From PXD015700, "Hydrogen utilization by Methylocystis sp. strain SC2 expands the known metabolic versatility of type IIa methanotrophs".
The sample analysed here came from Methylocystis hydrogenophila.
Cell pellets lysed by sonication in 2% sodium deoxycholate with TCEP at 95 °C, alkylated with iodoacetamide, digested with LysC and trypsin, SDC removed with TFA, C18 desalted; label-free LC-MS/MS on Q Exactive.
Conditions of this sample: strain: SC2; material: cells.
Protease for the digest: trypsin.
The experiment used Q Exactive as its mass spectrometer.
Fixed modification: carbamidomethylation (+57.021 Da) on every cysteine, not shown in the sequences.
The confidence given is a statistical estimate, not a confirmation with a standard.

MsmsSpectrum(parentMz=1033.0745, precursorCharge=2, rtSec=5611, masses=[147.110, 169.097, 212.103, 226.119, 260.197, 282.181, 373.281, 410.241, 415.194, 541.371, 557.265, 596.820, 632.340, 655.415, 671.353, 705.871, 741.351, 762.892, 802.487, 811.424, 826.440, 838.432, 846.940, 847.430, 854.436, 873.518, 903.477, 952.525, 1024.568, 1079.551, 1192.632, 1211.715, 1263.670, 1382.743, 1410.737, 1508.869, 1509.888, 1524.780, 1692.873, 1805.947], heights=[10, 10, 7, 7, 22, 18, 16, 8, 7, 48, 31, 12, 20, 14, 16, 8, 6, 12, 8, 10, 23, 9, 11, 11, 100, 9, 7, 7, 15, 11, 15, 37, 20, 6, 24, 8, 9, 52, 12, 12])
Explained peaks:
147.11,y1
169.10,int AP
212.10,int NP
226.12,int PQ
260.20,y2
282.18,int PAL
373.28,y3
410.24,int PQLA
415.19,b3
541.37,y5
557.27,b5
596.82,b11++
632.34,b12++
655.42,y6
671.35,int PQLAFN
705.87,b13++
741.35,b7
762.89,b14++
802.49,y7
811.42,b15++
826.44,a8
838.43,b16-NH3++
846.94,b16++
854.44,b8
873.52,y8
903.48,b17++
1024.57,p-NH3++
1079.55,b10
1192.63,b11
1211.72,y11
1263.67,b12
1382.74,a13
1410.74,b13
1508.87,y14
1524.78,b14
1692.87,b16
1805.95,b17
Proposed peptide: REEAAPSIPQLAFNPALLK, firm
PTMs: none | Molecular formula: C94H153N25O27 | Monoisotopic mass: 2064.1368 Da | Mass error: -1.1 ppm | Cleavages seen: 13 of 18 | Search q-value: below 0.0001 | Residues whose order the peaks leave open: R1-E3, P6-S7, P9-Q10